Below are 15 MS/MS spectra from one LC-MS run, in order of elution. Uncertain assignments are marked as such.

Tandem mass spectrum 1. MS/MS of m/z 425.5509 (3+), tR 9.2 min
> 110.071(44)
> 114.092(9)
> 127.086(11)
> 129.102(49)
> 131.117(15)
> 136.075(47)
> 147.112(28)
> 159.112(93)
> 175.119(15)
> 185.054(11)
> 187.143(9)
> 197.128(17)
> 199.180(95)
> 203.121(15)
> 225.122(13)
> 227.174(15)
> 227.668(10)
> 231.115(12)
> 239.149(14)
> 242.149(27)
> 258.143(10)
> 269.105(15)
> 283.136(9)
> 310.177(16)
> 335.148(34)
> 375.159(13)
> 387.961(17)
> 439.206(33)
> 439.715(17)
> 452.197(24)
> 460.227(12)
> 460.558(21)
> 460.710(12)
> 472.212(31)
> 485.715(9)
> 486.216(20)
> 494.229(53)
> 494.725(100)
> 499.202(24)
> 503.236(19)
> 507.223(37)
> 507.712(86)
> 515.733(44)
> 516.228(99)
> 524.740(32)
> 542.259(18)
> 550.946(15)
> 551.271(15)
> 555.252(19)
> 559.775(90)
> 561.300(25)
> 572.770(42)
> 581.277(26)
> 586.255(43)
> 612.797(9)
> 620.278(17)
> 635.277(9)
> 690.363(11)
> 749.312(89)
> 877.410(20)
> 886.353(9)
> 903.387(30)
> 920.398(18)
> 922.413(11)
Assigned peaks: 175.119 -> y1, 335.148 -> y2, 472.212 -> y3, 586.255 -> y4, 749.312 -> y5, 375.159 -> y5++, 460.710 -> y6++, 524.740 -> y7++, 581.277 -> y8++, 227.174 -> b2, 903.387 -> y6-NH3, 452.197 -> y6-NH3++, 516.228 -> y7-NH3++, 572.770 -> y8-NH3++, 542.259 -> b8-NH3++, 199.180 -> a2, 110.071 -> immonium H, 136.075 -> immonium Y
Sequences that fit: {"ILQK(+43.01)YNHC(+57.02)R": "85%"}
Calculated mass: 1273.6350 Da
Stretches of unproven order: none

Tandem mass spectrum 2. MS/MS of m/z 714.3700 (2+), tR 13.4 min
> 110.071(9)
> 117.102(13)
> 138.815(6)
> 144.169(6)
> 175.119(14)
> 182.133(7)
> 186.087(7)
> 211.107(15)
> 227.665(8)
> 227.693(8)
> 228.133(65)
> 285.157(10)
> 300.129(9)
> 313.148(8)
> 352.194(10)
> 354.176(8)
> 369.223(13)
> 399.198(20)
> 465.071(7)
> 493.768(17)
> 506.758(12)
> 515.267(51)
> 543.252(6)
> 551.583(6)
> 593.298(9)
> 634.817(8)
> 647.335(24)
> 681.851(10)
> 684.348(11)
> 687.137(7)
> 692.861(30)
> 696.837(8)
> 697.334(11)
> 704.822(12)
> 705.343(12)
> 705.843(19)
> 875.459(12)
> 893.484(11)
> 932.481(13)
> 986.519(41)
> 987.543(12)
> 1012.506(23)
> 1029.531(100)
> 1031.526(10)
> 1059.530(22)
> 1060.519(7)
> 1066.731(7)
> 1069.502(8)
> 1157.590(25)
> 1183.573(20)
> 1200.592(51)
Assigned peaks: 175.119 -> y1, 647.335 -> y5, 875.459 -> y7, 932.481 -> y8, 1029.531 -> y9, 515.267 -> y9++, 1200.592 -> y11, 228.133 -> b2, 285.157 -> b3, 399.198 -> b4, 1012.506 -> y9-NH3, 506.758 -> y9-NH3++, 1183.573 -> y11-NH3, 211.107 -> b2-NH3, 705.843 -> precursor-NH3++, 186.087 -> int. QG, 300.129 -> int. QGN
Sequences that fit: {"VQGNPGGK(+43.01)TLEER": "90%"}
Calculated mass: 1426.7165 Da
Stretches of unproven order: V1-Q2, G7-K8, T9-E12

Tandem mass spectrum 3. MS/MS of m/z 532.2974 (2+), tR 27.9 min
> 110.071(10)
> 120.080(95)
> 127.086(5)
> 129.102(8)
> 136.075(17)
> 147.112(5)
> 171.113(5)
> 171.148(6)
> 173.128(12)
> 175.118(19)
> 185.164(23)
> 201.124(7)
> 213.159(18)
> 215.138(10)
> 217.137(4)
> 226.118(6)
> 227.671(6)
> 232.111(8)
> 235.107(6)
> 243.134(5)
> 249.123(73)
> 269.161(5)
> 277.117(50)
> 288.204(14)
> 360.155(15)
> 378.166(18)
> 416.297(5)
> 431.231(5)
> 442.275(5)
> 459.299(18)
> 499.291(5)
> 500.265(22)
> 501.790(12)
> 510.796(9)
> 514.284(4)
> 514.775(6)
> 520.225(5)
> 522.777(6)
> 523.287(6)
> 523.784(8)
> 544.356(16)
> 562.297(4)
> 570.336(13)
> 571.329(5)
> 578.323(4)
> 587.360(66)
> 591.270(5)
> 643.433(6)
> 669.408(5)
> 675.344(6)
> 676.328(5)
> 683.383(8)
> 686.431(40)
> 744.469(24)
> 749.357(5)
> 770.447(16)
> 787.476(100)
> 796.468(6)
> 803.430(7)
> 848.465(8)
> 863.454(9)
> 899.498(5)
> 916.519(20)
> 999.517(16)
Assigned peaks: 175.118 -> y1, 288.204 -> y2, 459.299 -> y3, 587.360 -> y4, 686.431 -> y5, 787.476 -> y6, 916.519 -> y7, 277.117 -> b2, 378.166 -> b3, 442.275 -> y3-NH3, 570.336 -> y4-NH3, 669.408 -> y5-NH3, 770.447 -> y6-NH3, 899.498 -> y7-NH3, 360.155 -> b3-H2O, 249.123 -> a2, 523.287 -> precursor-H2O++, 523.784 -> precursor-NH3++, 173.128 -> int. TV-CO, 201.124 -> int. TV, 120.080 -> immonium F
Sequences that fit: {"FETVQK(+43.01)LR": "90%"}
Calculated mass: 1062.5822 Da
Stretches of unproven order: none

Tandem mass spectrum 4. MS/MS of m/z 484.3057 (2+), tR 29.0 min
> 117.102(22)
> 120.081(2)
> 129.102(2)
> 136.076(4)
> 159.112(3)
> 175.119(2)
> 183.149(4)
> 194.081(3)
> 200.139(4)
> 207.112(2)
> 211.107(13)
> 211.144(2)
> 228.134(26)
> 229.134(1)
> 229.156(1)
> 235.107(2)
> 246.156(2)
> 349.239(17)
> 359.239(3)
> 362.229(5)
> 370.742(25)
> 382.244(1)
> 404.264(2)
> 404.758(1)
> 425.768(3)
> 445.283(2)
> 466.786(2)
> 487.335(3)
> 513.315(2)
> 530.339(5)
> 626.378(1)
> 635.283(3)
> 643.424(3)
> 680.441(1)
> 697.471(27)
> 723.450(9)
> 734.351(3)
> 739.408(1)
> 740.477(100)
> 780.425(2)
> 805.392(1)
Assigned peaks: 175.119 -> y1, 246.156 -> y2, 359.239 -> y3, 530.339 -> y4, 643.424 -> y5, 740.477 -> y6, 370.742 -> y6++, 228.134 -> b2, 513.315 -> y4-NH3, 723.450 -> y6-NH3, 362.229 -> y6-NH3++, 211.107 -> b2-NH3, 200.139 -> a2, 183.149 -> int. PI-CO, 211.144 -> int. PI, 382.244 -> int. PIK(+43.01), 229.134 -> b2 13C
Sequences that fit: {"VQPIK(+43.01)LAR": "90%"}
Calculated mass: 966.5974 Da
Stretches of unproven order: V1-Q2

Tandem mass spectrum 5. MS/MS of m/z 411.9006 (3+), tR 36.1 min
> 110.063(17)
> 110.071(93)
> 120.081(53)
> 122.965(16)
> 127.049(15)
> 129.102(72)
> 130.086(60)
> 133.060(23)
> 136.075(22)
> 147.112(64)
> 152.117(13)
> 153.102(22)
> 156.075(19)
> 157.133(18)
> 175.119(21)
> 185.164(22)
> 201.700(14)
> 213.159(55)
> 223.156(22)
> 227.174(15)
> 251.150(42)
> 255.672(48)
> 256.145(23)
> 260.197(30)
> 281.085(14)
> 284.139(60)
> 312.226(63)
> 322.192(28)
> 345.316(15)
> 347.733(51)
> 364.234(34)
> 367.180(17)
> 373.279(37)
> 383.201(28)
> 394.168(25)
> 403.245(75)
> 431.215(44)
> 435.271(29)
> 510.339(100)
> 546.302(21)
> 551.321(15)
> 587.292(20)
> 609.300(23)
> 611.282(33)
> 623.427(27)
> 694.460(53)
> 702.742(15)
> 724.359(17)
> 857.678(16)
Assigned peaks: 147.112 -> y1, 260.197 -> y2, 373.279 -> y3, 510.339 -> y4, 255.672 -> y4++, 623.427 -> y5, 694.460 -> y6, 347.733 -> y6++, 127.049 -> b2, 611.282 -> b7, 724.359 -> b8, 431.215 -> b9++, 129.102 -> y1-H2O, 130.086 -> y1-NH3, 403.245 -> y7-H2O++, 281.085 -> b4-NH3, 394.168 -> b5-NH3, 156.075 -> a3, 223.156 -> int. IH-CO, 227.174 -> int. II, 251.150 -> int. IH, 364.234 -> int. IHI, 435.271 -> int. AIHI, 110.071 -> immonium H
Sequences that fit: {"GS(-18.01)GNLEAIHIIK": "75%", "GSGNLE(-18.01)AIHIIK": "10%"}

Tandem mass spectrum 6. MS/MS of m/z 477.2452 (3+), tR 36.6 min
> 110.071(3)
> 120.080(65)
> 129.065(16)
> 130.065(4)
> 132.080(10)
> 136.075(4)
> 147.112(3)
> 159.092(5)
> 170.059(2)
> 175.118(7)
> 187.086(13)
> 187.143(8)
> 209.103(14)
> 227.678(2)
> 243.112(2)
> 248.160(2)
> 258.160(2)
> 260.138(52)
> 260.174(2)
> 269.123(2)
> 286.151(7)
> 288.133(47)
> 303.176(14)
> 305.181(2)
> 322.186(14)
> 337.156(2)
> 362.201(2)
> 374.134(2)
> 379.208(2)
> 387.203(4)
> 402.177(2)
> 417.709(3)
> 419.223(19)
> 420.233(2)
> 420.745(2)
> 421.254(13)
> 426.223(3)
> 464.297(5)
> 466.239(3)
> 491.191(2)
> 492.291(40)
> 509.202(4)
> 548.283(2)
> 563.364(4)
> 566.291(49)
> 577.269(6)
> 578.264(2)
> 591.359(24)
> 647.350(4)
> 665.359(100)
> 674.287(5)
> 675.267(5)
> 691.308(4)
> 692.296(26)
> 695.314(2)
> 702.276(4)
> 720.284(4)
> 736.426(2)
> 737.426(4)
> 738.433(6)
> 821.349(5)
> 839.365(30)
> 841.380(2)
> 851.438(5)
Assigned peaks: 175.118 -> y1, 303.176 -> y2, 466.239 -> y3, 692.296 -> y5, 839.365 -> y6, 209.103 -> b2, 322.186 -> b3, 421.254 -> b4, 492.291 -> b5, 591.359 -> b6, 738.433 -> b7, 286.151 -> y2-NH3, 577.269 -> y4-H2O, 674.287 -> y5-H2O, 675.267 -> y5-NH3, 821.349 -> y6-H2O, 464.297 -> a5, 563.364 -> a6, 374.134 -> int. FN(-17.03)E, 110.071 -> immonium H, 120.080 -> immonium F, 136.075 -> immonium Y
Sequences that fit: {"AHLVAVFN(-17.03)EYQR": "75%"}

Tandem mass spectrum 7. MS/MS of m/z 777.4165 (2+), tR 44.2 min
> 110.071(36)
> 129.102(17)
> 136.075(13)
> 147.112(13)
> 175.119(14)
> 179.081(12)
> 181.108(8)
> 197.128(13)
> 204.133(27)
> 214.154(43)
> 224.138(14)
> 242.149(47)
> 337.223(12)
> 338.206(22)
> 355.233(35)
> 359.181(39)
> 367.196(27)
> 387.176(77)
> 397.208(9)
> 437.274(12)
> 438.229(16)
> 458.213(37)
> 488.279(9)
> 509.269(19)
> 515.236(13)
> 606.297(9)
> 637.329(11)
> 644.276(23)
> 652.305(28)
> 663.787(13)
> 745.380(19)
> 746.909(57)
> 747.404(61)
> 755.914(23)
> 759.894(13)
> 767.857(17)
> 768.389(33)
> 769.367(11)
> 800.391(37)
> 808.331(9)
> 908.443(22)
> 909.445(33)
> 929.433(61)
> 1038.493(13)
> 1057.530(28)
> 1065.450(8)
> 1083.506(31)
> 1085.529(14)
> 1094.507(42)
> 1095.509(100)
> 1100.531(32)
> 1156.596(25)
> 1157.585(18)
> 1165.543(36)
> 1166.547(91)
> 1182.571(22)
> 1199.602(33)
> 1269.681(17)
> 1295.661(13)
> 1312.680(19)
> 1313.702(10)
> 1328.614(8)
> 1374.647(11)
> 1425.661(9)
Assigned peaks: 147.112 -> y1, 204.133 -> y2, 367.196 -> y3, 438.229 -> y4, 509.269 -> y5, 637.329 -> y6, 800.391 -> y7, 929.433 -> y8, 1100.531 -> y9, 1199.602 -> y10, 1312.680 -> y11, 242.149 -> b2, 355.233 -> b3, 129.102 -> y1-H2O, 1083.506 -> y9-NH3, 1182.571 -> y10-NH3, 1295.661 -> y11-NH3, 224.138 -> b2-H2O, 337.223 -> b3-H2O, 338.206 -> b3-NH3, 437.274 -> b4-NH3, 214.154 -> a2, 136.075 -> immonium Y
Sequences that fit: {"QLIVK(+43.01)EYQAAYGK": "90%"}
Calculated mass: 1552.8249 Da
Stretches of unproven order: Q1-L2

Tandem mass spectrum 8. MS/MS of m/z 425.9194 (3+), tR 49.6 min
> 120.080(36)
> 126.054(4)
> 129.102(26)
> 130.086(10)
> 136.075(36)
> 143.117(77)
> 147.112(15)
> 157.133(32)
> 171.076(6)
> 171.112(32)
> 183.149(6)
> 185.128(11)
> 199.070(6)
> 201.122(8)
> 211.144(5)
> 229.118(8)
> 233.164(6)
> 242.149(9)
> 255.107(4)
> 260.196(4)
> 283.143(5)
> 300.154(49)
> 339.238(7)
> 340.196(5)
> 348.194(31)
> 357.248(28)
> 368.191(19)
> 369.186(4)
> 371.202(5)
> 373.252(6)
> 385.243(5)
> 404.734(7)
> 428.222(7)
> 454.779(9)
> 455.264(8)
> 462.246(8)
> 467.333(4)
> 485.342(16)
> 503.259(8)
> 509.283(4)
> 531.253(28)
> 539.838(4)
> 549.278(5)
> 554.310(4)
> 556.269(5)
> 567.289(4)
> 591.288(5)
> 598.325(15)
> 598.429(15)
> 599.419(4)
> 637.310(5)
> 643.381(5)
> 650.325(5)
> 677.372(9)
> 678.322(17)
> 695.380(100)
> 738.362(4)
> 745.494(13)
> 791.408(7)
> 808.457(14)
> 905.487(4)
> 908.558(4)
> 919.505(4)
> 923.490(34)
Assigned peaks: 147.112 -> y1, 260.196 -> y2, 357.248 -> y3, 485.342 -> y4, 598.429 -> y5, 745.494 -> y6, 373.252 -> y6++, 908.558 -> y7, 454.779 -> y7++, 539.838 -> y9++, 255.107 -> b3, 368.191 -> b4, 531.253 -> b5, 678.322 -> b6, 791.408 -> b7, 919.505 -> b8, 129.102 -> y1-H2O, 130.086 -> y1-NH3, 339.238 -> y3-H2O, 467.333 -> y4-H2O, 340.196 -> a4, 503.259 -> a5, 650.325 -> a6, 120.080 -> immonium F, 136.075 -> immonium Y
Sequences that fit: {"QS(-18.01)GLYFIKPLK": "85%"}
Calculated mass: 1274.7387 Da
Stretches of unproven order: Q1-S2

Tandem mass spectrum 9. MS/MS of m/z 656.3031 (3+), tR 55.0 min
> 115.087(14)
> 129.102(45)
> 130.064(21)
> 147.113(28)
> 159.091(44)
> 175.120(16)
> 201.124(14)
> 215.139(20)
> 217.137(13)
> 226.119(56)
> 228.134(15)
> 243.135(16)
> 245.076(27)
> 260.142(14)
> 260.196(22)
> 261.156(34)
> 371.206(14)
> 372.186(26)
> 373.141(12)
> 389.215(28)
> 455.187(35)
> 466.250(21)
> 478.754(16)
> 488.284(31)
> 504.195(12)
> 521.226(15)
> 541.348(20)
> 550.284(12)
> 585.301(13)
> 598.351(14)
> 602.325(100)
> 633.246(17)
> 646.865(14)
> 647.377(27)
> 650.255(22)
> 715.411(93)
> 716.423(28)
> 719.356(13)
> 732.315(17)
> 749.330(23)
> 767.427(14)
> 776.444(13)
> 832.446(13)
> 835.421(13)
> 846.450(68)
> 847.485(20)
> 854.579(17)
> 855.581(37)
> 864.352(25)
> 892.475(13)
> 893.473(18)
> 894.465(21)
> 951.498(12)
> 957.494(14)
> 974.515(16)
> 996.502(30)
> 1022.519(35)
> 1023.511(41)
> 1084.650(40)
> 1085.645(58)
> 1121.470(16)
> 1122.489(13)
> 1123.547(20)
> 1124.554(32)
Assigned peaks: 147.113 -> y1, 261.156 -> y2, 389.215 -> y3, 488.284 -> y4, 602.325 -> y5, 715.411 -> y6, 846.450 -> y7, 974.515 -> y8, 521.226 -> b4, 650.255 -> b5, 749.330 -> b6, 864.352 -> b7, 1121.470 -> b9, 129.102 -> y1-H2O, 371.206 -> y3-H2O, 372.186 -> y3-NH3, 585.301 -> y5-NH3, 957.494 -> y8-NH3, 504.195 -> b4-NH3, 633.246 -> b5-NH3, 732.315 -> b6-NH3
Sequences that fit: {"MSMK(+43.01)EVDEQMLNVQNK": "70%", "(+43.01)-MSMKEVDEQMLNVQNK": "15%"}

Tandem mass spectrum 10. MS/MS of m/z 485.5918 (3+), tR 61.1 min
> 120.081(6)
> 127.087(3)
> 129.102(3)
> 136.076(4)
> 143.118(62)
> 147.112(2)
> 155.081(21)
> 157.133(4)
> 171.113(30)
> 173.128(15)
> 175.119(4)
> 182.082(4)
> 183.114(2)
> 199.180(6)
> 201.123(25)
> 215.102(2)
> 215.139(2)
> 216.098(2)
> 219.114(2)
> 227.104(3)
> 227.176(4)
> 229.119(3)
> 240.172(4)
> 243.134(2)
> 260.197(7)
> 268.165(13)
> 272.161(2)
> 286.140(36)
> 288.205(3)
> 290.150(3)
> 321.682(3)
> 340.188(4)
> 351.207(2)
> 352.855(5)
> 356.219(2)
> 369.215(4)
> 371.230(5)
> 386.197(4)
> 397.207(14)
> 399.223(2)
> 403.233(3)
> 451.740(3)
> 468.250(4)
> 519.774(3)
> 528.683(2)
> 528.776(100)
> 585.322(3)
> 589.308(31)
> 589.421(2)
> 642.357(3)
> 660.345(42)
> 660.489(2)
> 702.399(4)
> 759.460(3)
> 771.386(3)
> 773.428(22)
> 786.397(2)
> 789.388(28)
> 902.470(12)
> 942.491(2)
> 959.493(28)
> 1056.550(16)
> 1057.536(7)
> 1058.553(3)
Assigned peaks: 175.119 -> y1, 589.308 -> y5, 660.345 -> y6, 789.388 -> y7, 902.470 -> y8, 451.740 -> y8++, 959.493 -> y9, 1056.550 -> y10, 528.776 -> y10++, 585.322 -> y11++, 171.113 -> b2, 286.140 -> b3, 399.223 -> b4, 386.197 -> y7-H2O++, 519.774 -> y10-H2O++, 143.118 -> a2, 371.230 -> a4, 127.087 -> int. PG-CO, 155.081 -> int. PG, 201.123 -> int. DI-CO, 215.102 -> int. VD, 215.139 -> int. LE-CO, 229.119 -> int. DI, 243.134 -> int. LE, 268.165 -> int. IPG, 397.207 -> int. PGLE, 136.076 -> immonium Y
Sequences that fit: {"AVDIPGLEAAT(-18.01)PYR": "85%"}
Calculated mass: 1453.7565 Da
Stretches of unproven order: A1-V2, A10-Y13

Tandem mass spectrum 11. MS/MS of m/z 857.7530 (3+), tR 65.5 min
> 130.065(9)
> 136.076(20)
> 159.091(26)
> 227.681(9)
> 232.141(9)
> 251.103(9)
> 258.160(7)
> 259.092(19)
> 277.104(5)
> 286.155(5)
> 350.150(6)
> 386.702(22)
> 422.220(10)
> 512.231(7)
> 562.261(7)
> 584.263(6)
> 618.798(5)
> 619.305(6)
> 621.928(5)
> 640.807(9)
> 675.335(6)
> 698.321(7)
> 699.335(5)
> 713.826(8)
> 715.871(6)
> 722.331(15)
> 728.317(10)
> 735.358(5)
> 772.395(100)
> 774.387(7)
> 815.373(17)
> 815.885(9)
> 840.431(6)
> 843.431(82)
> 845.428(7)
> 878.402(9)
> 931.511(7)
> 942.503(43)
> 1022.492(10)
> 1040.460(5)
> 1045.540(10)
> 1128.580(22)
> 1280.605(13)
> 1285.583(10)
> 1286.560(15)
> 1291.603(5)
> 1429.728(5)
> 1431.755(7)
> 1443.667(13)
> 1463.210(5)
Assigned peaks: 232.141 -> y2, 562.261 -> y5, 772.395 -> y7, 386.702 -> y7++, 843.431 -> y8, 422.220 -> y8++, 942.503 -> y9, 1128.580 -> y10, 584.263 -> b10++, 1280.605 -> b11, 640.807 -> b11++, 1443.667 -> b12, 722.331 -> b12++, 815.373 -> b13++, 713.826 -> b12-NH3++, 251.103 -> a2, 258.160 -> int. WV-CO, 286.155 -> int. WV, 350.150 -> int. YW, 136.076 -> immonium Y, 159.091 -> immonium W
Sequences that fit: {"DYSPQHPNK(+43.01)GLYWVAPLNTDGR": "35%"}

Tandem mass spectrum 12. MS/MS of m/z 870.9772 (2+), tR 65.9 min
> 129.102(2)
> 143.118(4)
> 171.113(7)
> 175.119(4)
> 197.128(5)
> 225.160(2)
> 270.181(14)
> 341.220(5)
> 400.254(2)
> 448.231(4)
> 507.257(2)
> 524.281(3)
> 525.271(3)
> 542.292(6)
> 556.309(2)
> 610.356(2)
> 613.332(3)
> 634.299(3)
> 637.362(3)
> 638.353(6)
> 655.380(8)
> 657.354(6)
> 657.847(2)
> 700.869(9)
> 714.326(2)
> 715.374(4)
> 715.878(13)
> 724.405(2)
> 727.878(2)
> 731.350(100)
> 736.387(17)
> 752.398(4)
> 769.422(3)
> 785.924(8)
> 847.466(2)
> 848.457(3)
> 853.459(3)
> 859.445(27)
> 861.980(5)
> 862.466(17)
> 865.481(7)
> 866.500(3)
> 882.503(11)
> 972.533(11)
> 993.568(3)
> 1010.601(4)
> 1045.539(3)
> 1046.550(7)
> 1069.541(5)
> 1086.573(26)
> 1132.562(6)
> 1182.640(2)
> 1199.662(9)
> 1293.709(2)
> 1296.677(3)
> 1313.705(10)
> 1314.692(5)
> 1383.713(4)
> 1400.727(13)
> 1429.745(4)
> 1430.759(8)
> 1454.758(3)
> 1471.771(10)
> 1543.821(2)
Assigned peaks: 175.119 -> y1, 448.231 -> y3, 634.299 -> y5, 731.350 -> y6, 859.445 -> y7, 972.533 -> y8, 1086.573 -> y9, 1199.662 -> y10, 1313.705 -> y11, 657.354 -> y11++, 1400.727 -> y12, 700.869 -> y12++, 1471.771 -> y13, 736.387 -> y13++, 785.924 -> y14++, 171.113 -> b2, 270.181 -> b3, 341.220 -> b4, 542.292 -> b6, 655.380 -> b7, 769.422 -> b8, 882.503 -> b9, 1010.601 -> b10, 1293.709 -> b13, 714.326 -> y6-NH3, 1069.541 -> y9-NH3, 1182.640 -> y10-NH3, 1296.677 -> y11-NH3, 1383.713 -> y12-NH3, 1454.758 -> y13-NH3, 727.878 -> y13-NH3++, 524.281 -> b6-H2O, 525.271 -> b6-NH3, 637.362 -> b7-H2O, 638.353 -> b7-NH3, 752.398 -> b8-NH3, 865.481 -> b9-NH3, 993.568 -> b10-NH3, 143.118 -> a2, 861.980 -> precursor-H2O++, 862.466 -> precursor-NH3++
Sequences that fit: {"GLVASNLNLKPGEC(+57.02)LR": "99%"}
Calculated mass: 1739.9352 Da
Stretches of unproven order: G1-L2, G12-E13, C14-L15

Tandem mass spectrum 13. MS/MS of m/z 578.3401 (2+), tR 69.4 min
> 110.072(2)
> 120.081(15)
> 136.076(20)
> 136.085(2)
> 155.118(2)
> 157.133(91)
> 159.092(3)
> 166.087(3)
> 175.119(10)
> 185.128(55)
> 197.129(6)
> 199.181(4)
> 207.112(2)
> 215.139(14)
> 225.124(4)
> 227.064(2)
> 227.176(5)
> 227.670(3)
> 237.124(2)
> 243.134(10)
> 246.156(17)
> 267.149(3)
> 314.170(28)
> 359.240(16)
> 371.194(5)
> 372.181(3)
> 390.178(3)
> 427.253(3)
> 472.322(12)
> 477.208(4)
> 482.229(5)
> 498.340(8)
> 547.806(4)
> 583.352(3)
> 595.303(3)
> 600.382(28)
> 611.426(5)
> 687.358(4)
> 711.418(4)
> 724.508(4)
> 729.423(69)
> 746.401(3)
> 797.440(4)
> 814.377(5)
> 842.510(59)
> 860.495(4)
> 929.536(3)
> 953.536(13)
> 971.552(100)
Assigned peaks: 175.119 -> y1, 246.156 -> y2, 359.240 -> y3, 472.322 -> y4, 600.382 -> y5, 729.423 -> y6, 842.510 -> y7, 971.552 -> y8, 185.128 -> b2, 314.170 -> b3, 427.253 -> b4, 797.440 -> b7, 583.352 -> y5-NH3, 711.418 -> y6-H2O, 953.536 -> y8-H2O, 157.133 -> a2, 199.181 -> int. LL-CO, 215.139 -> int. IE-CO, 225.124 -> int. IE-H2O, 227.176 -> int. LL, 243.134 -> int. IE, 371.194 -> int. IEQ
Sequences that fit: {"AIEIEQLLAR": "99%"}
Calculated mass: 1154.6659 Da
Stretches of unproven order: A1-I2

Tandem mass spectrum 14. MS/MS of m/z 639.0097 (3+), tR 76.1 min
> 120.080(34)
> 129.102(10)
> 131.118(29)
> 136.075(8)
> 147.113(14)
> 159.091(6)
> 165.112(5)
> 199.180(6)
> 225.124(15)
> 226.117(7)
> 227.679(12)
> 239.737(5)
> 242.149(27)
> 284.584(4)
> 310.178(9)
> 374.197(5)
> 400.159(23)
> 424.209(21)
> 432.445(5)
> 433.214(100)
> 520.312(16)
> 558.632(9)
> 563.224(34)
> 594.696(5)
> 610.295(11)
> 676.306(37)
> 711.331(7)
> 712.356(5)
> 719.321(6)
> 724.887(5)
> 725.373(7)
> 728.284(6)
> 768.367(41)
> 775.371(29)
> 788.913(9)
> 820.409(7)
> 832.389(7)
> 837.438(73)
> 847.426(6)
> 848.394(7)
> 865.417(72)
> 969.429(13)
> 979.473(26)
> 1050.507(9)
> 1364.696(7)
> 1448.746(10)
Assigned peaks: 147.113 -> y1, 310.178 -> y2, 520.312 -> y4, 1448.746 -> y12, 724.887 -> y12++, 788.913 -> y13++, 837.438 -> y14++, 558.632 -> y14+++, 242.149 -> b2, 969.429 -> b8, 129.102 -> y1-H2O, 225.124 -> b2-NH3, 728.284 -> int. PQTTYD(+21.98), 136.075 -> immonium Y
Sequences that fit: {"LQPQTTYDITVLPIYK with a sodium ion in place of a proton (+21.982 Da); the site is not settled": "40%"}

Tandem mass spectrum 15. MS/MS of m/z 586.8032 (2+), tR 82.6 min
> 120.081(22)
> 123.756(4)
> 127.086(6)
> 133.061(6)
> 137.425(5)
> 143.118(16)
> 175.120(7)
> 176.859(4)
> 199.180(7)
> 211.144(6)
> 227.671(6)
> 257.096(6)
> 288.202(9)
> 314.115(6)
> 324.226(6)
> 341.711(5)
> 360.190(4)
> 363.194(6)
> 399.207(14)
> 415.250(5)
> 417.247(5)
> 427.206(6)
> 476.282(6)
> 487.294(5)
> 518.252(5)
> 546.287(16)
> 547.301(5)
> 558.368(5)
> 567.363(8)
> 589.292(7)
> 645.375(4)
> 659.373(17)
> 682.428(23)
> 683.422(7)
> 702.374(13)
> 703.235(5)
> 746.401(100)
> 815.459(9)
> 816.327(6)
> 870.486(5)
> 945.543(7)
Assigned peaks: 175.120 -> y1, 288.202 -> y2, 417.247 -> y3, 546.287 -> y4, 659.373 -> y5, 746.401 -> y6, 257.096 -> b2, 314.115 -> b3, 427.206 -> b4, 399.207 -> a4
Sequences that fit: {"C(+39.99)LGISLEELR": "75%"}

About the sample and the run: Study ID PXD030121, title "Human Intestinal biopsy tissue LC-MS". The sample is from Homo sapiens. Sample details: material: colon biopsy tissue; clinical group: severe ulcerative colitis; treatment: none (no infliximab history). Digested with trypsin. Data were collected with HCD fragmentation on Orbitrap Exploris 480.